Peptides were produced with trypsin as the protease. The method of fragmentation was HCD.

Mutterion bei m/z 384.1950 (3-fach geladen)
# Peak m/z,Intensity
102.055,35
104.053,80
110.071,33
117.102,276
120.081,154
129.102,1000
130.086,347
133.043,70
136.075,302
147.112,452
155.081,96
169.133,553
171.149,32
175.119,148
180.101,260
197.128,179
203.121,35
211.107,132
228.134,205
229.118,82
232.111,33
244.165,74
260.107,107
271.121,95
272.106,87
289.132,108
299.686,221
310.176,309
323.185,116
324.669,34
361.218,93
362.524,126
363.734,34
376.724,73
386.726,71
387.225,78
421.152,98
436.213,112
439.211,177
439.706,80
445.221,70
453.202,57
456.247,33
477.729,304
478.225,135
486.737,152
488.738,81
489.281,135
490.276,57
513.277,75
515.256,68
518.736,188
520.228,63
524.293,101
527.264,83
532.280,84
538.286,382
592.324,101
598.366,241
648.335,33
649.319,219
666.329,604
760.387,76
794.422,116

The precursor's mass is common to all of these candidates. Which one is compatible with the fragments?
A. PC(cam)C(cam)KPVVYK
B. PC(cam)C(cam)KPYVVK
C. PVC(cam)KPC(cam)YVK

Candidate C: PVC(cam)KPC(cam)YVK. Match counts for b and y ions: 3 for A, 3 for B and 7 for C.

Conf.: 99%
Peak labels: 129.102 y1-H2O | 130.086 y1-NH3 | 133.043 imm. C(cam) | 136.075 imm. Y | 147.112 y1 | 169.133 a2 | 197.128 b2 | 421.152 int(PC(cam)Y) | 453.202 b7²⁺ | 477.729 y7²⁺ | 527.264 y8²⁺ | 666.329 y5 | 794.422 y6